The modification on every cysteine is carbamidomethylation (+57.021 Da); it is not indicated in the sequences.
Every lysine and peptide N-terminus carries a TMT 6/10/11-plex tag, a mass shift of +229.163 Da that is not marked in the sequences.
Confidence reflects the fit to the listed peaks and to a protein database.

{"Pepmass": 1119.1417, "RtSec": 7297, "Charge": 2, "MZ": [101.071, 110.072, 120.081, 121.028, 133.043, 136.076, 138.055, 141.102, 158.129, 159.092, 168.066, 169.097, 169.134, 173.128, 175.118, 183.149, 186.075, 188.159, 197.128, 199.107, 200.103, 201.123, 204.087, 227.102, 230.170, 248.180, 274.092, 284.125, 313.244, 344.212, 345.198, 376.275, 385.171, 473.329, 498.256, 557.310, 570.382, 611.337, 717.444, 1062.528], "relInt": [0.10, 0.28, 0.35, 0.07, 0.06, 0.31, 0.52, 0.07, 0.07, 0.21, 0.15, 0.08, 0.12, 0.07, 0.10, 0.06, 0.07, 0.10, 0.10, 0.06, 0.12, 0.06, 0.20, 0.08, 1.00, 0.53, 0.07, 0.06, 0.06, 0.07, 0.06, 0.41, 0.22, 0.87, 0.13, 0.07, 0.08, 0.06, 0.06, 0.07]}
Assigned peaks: 230.170 cleaved tag, 376.275 y1, 120.081 immonium F, 159.092 immonium W, 570.382 b3, 344.212 b1, 717.444 b4
Matches:
* NILFVIDVSGSMWGIK [0.90]
Mods: only the fixed ones
Mass error: -0.3 ppm
Matched intensity: 30%
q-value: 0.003
From protein: Inter-alpha-trypsin inhibitor heavy chain 2 (ITIH2, A0AAA9RW75)
Position in protein: 383-398
Taxon: Bos taurus
Observed mass: 2236.269 Da

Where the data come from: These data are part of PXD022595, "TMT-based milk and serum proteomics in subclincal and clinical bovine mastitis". Organism(s): Bos taurus. Sample details: material: serum. Digestion of the proteins employed trypsin. Run on Q Exactive.